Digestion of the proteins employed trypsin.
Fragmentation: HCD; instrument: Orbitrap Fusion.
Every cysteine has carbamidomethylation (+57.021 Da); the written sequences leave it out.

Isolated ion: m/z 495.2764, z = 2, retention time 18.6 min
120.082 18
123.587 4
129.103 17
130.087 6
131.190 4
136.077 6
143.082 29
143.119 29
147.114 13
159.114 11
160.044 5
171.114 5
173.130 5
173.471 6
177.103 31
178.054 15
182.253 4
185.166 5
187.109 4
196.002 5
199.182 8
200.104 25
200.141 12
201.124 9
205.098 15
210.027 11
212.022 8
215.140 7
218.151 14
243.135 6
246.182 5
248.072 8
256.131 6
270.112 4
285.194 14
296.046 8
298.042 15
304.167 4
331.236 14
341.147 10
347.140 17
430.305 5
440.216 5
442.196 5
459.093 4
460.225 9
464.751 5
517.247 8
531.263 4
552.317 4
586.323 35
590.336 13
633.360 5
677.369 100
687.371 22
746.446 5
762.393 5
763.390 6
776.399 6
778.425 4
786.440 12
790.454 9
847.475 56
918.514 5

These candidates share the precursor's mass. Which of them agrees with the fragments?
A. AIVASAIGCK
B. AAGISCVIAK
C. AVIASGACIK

Choose B, AAGISCVIAK. Matches among the b and y ions: 2 for A, 11 for B and 3 for C.

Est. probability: 0.99
Annotation:
  147.11 y1 +K
  218.15 y2 +A
  331.24 y3 +I
  430.31 y4 +V
  590.34 y5 +C
  677.37 y6 +S
  790.45 y7 +I
  847.48 y8 +G
  918.51 y9 +A
  143.08 b2 +AA
  200.10 b3 +G
  129.10 y1-H2O
  130.09 y1-NH3
  200.14 y2-H2O
  201.12 y2-NH3
  347.14 int. SCV
  460.23 int. ISCV
Apparently also in the isolation window: GFVTPQDVK/2 at m/z 495.77, with b2 205.10, y2 246.18, b3 304.17, y5 586.32, y6 687.37, y7 786.44